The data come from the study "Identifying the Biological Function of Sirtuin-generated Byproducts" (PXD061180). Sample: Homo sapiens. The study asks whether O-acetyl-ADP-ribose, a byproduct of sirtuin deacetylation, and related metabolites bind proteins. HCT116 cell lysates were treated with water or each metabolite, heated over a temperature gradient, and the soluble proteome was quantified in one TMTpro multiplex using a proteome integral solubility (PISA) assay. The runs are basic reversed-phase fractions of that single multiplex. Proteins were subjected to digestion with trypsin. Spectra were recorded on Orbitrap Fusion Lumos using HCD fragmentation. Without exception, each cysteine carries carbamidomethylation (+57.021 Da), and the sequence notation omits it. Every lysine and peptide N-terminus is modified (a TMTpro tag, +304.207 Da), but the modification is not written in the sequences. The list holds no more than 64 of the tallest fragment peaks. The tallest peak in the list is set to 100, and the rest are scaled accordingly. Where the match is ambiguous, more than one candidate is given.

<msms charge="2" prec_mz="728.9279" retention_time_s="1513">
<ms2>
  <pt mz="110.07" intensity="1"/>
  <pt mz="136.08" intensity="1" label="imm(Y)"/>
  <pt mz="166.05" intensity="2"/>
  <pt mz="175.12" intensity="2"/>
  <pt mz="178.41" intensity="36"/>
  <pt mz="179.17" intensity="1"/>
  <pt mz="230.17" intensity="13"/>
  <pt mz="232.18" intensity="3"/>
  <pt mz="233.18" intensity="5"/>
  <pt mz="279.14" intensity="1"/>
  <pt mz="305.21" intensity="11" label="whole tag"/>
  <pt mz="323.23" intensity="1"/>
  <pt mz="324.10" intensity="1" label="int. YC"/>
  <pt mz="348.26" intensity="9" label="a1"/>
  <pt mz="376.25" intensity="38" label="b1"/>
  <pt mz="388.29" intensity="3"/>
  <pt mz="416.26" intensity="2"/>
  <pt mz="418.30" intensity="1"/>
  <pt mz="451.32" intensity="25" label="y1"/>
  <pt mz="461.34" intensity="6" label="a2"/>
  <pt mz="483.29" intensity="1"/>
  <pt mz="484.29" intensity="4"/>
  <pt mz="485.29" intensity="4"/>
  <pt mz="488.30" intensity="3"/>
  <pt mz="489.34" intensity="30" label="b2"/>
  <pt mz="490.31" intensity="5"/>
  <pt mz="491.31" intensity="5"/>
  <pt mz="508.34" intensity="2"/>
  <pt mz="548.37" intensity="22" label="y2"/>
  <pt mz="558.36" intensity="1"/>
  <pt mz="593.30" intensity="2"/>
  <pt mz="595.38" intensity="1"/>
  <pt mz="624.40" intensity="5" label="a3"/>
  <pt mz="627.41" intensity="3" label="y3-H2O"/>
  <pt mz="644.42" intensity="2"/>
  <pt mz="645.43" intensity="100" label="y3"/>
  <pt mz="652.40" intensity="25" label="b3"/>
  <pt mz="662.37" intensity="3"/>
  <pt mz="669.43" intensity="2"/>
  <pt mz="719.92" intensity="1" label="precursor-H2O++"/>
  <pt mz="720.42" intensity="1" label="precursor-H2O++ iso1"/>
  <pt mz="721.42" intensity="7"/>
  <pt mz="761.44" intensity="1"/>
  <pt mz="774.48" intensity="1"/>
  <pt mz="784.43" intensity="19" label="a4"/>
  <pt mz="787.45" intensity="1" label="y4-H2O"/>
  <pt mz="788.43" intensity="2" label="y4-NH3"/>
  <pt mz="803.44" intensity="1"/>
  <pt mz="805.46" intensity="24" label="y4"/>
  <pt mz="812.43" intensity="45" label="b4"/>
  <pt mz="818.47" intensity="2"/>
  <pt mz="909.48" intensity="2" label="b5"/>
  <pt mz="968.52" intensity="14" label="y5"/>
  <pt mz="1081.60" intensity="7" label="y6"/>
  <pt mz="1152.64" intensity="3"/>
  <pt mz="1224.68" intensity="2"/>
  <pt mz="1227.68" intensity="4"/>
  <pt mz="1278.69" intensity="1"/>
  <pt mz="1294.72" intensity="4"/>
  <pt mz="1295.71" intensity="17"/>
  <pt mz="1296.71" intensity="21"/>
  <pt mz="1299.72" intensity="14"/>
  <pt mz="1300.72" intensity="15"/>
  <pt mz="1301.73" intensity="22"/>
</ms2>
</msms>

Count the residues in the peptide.
The peptide has 7 residues.

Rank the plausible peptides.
{"AIYCPPK": 0.99}

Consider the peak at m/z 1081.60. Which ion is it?
m/z: 1081.60 | Ion: y6 | Description: the last 6 residues (IYCPPK), charge 1+

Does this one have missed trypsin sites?
No missed sites.